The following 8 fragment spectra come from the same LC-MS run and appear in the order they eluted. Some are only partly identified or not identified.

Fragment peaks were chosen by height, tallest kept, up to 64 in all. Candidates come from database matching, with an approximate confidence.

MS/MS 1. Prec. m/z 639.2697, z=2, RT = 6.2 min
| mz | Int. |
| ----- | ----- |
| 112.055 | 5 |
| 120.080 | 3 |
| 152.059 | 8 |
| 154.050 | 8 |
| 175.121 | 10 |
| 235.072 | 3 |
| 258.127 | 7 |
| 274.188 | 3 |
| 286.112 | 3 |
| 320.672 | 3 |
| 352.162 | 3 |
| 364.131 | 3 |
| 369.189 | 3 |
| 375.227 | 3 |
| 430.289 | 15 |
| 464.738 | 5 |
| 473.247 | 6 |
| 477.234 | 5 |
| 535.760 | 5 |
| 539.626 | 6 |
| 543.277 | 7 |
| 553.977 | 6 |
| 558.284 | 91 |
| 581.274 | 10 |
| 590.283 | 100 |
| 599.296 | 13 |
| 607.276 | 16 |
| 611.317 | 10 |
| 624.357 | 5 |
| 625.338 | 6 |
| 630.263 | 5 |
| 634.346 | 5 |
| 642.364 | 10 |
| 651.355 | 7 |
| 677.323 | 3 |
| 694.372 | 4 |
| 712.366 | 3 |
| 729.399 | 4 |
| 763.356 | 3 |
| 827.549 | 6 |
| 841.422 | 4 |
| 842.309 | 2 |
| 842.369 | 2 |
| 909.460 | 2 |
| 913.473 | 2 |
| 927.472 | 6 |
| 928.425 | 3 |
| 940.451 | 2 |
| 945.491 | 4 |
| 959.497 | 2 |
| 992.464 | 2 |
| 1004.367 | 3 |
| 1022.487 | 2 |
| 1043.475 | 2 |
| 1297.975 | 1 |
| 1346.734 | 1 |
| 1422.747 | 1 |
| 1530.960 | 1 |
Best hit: SM(+15.99)S(+79.97)FSPDRVR - probable, 95%; or SM(+15.99)SFS(+79.97)PDRVR - outside chance, 5%
The peaks do not settle the modification site.
Explained peaks for the first candidate: 175.121 y1; 274.188 y2; 430.289 y3; 642.364 y5; 729.399 y6; 1043.475 y8; 235.072 b2; 1004.367 b8; 624.357 y5-18; 625.338 y5-17; 712.366 y6-17; 945.491 y8-98; 473.247 y8-98^2; 590.283 precursor-98^2; 607.276 precursor-64^2; 630.263 precursor-18^2; 369.189 int PDR; 120.080 imm F

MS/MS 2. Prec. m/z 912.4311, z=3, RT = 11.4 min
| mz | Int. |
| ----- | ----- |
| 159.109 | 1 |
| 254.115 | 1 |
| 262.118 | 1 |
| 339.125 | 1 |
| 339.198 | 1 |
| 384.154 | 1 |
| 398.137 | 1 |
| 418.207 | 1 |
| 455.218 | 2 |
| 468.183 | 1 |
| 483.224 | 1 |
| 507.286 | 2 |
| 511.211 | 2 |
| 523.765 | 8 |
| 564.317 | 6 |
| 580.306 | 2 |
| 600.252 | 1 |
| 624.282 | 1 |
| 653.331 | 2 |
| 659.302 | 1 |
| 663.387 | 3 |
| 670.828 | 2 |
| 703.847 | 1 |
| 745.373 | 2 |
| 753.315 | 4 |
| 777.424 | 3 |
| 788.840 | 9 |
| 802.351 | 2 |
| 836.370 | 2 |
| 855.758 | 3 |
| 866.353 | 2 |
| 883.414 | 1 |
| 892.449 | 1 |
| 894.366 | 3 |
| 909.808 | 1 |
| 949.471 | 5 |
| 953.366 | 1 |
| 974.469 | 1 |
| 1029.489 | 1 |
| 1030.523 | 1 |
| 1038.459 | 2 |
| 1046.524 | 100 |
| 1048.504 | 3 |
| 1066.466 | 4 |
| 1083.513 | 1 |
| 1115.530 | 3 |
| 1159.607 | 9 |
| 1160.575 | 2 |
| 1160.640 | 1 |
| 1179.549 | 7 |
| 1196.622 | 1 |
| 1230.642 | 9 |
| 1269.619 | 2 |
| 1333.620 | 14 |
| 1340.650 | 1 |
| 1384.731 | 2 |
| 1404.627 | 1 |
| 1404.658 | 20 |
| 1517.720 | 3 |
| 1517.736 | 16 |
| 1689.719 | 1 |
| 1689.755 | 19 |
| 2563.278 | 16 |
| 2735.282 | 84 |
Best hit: DY(+79.97)HTRIIFLTNQLSRFSSDSASP - outside chance, 20%; or DYHT(+79.97)RIIFLTNQLSRFSSDSASP - outside chance, 10%; or DYHTRIIFLTNQLSRFSSDSAS(+79.97)P - outside chance, 10%; or DYHTRIIFLT(+79.97)NQLSRFSSDSASP - outside chance, 10%
The peaks do not settle the modification site.
Explained peaks for the first candidate: 866.353 b6; 1340.650 b10; 670.828 b10^2; 883.414 b14-17^2; 1179.549 b19-17^2; 2735.282 precursor

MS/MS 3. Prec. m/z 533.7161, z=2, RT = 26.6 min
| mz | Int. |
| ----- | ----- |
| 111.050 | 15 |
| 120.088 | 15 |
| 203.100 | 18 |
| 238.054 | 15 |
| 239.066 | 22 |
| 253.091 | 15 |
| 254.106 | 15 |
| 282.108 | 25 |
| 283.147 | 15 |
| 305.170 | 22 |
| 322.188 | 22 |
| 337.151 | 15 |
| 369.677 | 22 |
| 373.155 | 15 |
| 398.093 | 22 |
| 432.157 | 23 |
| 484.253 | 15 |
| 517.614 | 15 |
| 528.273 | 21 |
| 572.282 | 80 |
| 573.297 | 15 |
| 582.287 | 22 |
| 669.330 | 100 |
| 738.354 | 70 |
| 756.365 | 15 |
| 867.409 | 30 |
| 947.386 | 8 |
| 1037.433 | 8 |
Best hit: TES(+79.97)PSYFR - favoured, 75%; or T(+79.97)ESPSYFR - outside chance, 20%
The peaks do not settle the modification site.
Explained peaks for the first candidate: 322.188 y2; 572.282 y4; 669.330 y5; 398.093 b3; 738.354 y6-98; 369.677 y6-98^2; 867.409 y7-98; 203.100 a2

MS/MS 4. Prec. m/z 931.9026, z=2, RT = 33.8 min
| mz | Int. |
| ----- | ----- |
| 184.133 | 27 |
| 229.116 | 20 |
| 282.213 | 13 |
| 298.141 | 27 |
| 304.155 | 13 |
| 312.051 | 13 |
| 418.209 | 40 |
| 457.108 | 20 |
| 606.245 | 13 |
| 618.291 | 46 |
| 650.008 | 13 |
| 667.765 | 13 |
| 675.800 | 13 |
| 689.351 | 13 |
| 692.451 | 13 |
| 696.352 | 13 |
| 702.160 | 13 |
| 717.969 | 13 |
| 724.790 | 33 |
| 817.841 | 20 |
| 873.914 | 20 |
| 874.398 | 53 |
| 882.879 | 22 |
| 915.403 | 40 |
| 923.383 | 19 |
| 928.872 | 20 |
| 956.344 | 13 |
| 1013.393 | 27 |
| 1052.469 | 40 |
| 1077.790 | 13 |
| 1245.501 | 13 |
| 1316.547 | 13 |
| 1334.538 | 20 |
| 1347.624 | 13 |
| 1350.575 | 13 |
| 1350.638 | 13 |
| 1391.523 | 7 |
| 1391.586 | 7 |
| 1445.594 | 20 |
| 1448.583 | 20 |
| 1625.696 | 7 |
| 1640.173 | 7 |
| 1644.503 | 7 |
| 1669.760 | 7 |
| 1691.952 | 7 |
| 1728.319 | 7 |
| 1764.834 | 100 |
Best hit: DLSVGGPSHS(+79.97)LDAENER - secure, 99%
Explained peaks: 418.209 y3; 618.291 y5; 1013.393 y8; 1334.538 y11; 667.765 y11^2; 1391.586 y12; 1448.583 y13; 724.790 y13^2; 817.841 y15^2; 874.398 y16^2; 229.116 b2; 1245.501 b12; 1316.547 b13; 1445.594 b14; 915.403 y8-98; 1052.469 y9-98; 675.800 y13-98^2; 298.141 b3-18; 1347.624 b14-98; 923.383 precursor-17^2

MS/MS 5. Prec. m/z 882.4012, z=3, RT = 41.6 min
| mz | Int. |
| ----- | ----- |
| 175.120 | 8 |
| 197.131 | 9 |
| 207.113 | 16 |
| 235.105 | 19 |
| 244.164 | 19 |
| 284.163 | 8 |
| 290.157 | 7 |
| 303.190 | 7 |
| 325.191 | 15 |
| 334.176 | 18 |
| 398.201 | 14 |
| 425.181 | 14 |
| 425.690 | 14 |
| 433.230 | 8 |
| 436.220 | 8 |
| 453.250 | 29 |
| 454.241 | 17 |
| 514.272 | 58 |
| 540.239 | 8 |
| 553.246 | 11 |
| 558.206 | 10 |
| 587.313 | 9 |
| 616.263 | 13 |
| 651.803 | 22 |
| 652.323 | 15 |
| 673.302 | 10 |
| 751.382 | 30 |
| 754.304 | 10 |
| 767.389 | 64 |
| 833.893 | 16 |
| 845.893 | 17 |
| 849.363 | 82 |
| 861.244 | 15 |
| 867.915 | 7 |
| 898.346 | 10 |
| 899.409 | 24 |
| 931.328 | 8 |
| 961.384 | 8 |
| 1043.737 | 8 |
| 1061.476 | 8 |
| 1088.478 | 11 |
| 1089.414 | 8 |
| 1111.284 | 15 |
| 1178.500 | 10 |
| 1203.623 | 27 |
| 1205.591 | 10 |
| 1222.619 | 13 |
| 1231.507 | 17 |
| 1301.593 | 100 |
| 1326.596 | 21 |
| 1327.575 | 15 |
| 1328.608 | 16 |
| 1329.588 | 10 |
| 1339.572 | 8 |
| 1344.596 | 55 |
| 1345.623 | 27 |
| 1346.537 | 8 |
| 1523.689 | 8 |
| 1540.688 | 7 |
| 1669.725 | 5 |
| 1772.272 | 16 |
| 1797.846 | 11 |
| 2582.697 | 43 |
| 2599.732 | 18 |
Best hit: VTTPSEEDSNNGLPVQQPGT(+79.97)PNQR - probable, 90%
Explained peaks: 175.120 y1; 514.272 y4; 849.363 y7; 425.181 y7^2; 553.246 y9^2; 1301.593 y11; 1231.507 b12; 1344.596 b13; 1540.688 b15; 751.382 y7-98; 1203.623 y11-98; 284.163 b3-18; 1326.596 b13-18; 1327.575 b13-17; 1523.689 b15-17; 558.206 int PSEED

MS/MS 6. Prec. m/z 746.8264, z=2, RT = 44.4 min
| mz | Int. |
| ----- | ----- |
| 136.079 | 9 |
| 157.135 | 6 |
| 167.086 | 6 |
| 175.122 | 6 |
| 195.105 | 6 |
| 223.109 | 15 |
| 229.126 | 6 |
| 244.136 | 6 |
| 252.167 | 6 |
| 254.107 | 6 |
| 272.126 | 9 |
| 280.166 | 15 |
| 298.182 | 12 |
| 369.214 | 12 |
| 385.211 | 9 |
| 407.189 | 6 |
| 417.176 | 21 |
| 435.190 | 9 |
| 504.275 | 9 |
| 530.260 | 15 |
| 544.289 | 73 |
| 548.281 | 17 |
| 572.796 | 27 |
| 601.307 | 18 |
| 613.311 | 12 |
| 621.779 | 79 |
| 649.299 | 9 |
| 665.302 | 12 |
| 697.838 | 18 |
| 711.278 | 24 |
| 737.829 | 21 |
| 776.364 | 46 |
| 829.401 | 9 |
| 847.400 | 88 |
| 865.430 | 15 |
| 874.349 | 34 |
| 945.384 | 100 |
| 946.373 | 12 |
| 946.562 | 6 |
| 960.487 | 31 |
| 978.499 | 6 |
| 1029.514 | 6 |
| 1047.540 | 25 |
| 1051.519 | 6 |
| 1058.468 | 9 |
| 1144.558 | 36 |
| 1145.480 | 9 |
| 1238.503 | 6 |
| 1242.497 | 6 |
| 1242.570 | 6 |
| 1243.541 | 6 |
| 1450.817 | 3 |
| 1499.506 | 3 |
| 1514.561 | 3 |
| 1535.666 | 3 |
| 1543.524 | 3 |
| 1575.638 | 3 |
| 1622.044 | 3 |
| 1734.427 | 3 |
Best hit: YSPSIAYS(+79.97)PSNAR - secure, 99%
Explained peaks: 175.122 y1; 544.289 y5; 711.278 y6; 874.349 y7; 945.384 y8; 1058.468 y9; 1145.480 y10; 1242.570 y11; 621.779 y11^2; 665.302 y12^2; 435.190 b4; 548.281 b5; 229.126 y2-17; 613.311 y6-98; 776.364 y7-98; 847.400 y8-98; 960.487 y9-98; 1047.540 y10-98; 1144.558 y11-98; 572.796 y11-98^2; 417.176 b4-18; 530.260 b5-18; 601.307 b6-18; 223.109 a2; 697.838 precursor-98^2; 737.829 precursor-18^2; 272.126 int SPS; 369.214 int PSIA; 385.211 int SPSI; 136.079 imm Y

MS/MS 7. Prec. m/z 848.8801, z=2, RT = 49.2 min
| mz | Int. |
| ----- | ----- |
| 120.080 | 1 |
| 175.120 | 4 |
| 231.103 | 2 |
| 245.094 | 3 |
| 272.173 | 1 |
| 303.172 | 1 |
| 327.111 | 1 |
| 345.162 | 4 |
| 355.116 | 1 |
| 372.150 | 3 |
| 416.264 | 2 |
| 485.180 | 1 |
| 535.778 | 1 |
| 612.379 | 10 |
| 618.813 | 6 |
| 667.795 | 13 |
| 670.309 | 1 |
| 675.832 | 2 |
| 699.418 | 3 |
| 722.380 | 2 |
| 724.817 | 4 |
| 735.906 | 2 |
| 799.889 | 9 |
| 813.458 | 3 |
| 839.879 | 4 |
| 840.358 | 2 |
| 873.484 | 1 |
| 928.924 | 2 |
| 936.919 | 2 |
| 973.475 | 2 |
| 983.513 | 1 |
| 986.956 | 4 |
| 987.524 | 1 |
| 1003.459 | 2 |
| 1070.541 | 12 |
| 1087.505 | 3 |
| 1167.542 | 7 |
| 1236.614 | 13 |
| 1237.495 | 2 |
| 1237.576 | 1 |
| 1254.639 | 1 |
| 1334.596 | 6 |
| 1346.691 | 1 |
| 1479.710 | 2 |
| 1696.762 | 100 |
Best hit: FTNPS(+79.97)PC(+57.02)NSPVLQR - secure, 99%
Explained peaks: 175.120 y1; 303.172 y2; 416.264 y3; 612.379 y5; 699.418 y6; 813.458 y7; 973.475 y8; 1070.541 y9; 535.778 y9^2; 1334.596 y11; 667.795 y11^2; 724.817 y12^2; 1236.614 y11-98; 618.813 y11-98^2; 675.832 y12-98^2; 345.162 b3-18; 799.889 precursor-98^2; 839.879 precursor-18^2; 840.358 precursor-17^2; 1696.762 precursor; 120.080 imm F

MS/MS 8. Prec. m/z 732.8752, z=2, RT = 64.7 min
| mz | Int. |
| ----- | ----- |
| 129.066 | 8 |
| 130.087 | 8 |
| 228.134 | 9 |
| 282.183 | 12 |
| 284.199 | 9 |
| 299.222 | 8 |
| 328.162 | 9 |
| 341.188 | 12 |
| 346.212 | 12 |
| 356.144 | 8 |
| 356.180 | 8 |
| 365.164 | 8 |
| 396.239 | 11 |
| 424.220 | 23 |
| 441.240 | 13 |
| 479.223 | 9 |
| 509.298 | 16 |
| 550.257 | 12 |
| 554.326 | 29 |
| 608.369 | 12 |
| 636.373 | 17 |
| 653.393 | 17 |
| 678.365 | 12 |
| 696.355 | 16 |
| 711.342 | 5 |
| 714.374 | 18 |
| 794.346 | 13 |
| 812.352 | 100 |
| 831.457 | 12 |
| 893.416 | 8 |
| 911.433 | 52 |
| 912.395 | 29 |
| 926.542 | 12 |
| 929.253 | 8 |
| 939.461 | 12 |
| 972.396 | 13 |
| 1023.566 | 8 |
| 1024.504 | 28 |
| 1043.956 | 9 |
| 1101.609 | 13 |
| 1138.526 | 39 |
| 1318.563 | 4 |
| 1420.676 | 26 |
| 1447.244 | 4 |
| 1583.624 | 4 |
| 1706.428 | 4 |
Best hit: AAALNIVPTS(+79.97)TGAAK - uncertain, 50%; or AAALNIVPTST(+79.97)GAAK - outside chance, 25%; or AAALNIVPT(+79.97)STGAAK - outside chance, 10%
The peaks do not settle the modification site.
Explained peaks for the first candidate: 346.212 y4; 812.352 y8; 911.433 y9; 1024.504 y10; 441.240 b5; 554.326 b6; 653.393 b7; 130.087 y1-17; 714.374 y8-98; 794.346 y8-18; 893.416 y9-18; 926.542 y10-98; 424.220 b5-17; 636.373 b7-17; 129.066 int GA; 228.134 int LN

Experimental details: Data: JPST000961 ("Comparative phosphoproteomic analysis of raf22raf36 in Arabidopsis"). Sample: Arabidopsis thaliana. The study examines how the Raf-like kinases Raf36 and Raf22, which act downstream of SnRK2 kinases, shape abscisic acid (ABA) signalling in Arabidopsis. Phosphoproteomes of wild-type and raf22raf36-1 double mutant plants were compared to find proteins phosphorylated downstream of these kinases. The enzyme used for digestion was trypsin. Acquisition was done on TripleTOF 5600.